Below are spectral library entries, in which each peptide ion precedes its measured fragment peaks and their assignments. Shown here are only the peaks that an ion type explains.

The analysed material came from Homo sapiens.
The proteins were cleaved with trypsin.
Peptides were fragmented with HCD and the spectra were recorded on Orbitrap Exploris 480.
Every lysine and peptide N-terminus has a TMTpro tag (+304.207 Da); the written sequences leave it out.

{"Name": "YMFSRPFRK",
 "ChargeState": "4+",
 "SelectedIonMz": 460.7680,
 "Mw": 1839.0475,
 "data": {"112.087": [13, "imm. R-NH3"], "120.081": [80, "imm. F"], "136.076": [55, "imm. Y"], "305.215": [72, "whole tag"], "426.275": [11, "y4 2+"], "440.283": [29, "a1"], "451.320": [61, "y1"], "468.278": [100, "b1"], "539.328": [19, "y6-NH3 2+"], "599.318": [47, "b2"], "612.862": [14, "y7-NH3 2+"], "678.382": [11, "y8-NH3 2+"]}}
Estimated probability: 98%

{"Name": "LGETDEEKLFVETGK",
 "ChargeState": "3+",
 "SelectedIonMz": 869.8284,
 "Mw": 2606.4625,
 "data": {"120.081": [62, "imm. F"], "305.214": [100, "whole tag"], "390.304": [29, "a1"], "418.298": [29, "b1"], "451.320": [53, "y1"], "508.341": [40, "y2"], "604.365": [13, "b3"], "609.390": [32, "y3"], "705.413": [11, "b4"], "738.430": [16, "y4"], "820.439": [22, "b5"], "837.503": [19, "y5"], "949.480": [14, "b6"], "984.566": [13, "y6"]}}
Estimated probability: 99%